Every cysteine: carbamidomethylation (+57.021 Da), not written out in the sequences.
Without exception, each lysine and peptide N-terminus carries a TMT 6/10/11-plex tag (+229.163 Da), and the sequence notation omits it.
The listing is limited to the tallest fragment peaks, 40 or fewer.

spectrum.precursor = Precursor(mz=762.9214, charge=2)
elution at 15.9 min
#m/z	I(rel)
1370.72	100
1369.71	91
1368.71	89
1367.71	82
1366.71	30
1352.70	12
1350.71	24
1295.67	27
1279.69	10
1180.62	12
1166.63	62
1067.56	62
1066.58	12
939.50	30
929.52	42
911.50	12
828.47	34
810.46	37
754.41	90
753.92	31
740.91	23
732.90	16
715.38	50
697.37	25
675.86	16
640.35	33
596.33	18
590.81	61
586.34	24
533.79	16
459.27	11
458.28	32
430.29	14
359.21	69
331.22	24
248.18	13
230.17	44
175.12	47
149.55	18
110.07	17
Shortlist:
* EVQEITHNVAR | almost certain
Mods: only the fixed ones; Chemical formula: C62[13C]4H110N19[15N]O21; Calculated mass: 1523.8259 Da; Share of listed intensity explained: 64%; Cleavages seen: 10 of 10
Interpreted peaks: {"parent-NH3++": 754.41, "b1": 359.21, "y9": 1067.56, "y10": 1166.63, "b8++": 590.81, "b4": 715.38, "y1": 175.12, "whole tag": 230.17, "b6": 929.52, "y7": 810.46, "b5": 828.47, "b9++": 640.35, "b2": 458.28, "parent-H2O++": 753.92, "y8": 939.50, "y6": 697.37, "b3": 586.34, "a1": 331.22, "y5": 596.33, "imm. H": 110.07, "b10++": 675.86, "b7++": 533.79, "a2": 430.29, "b8": 1180.62, "b7": 1066.58, "b6-H2O": 911.50, "y4": 459.27, "b9": 1279.69}

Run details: Biological source: Homo sapiens. Experimental condition: material: sperm from semen; clinical group: normal. The protease used was trypsin. MS instrument: Orbitrap Fusion | fragmentation: HCD.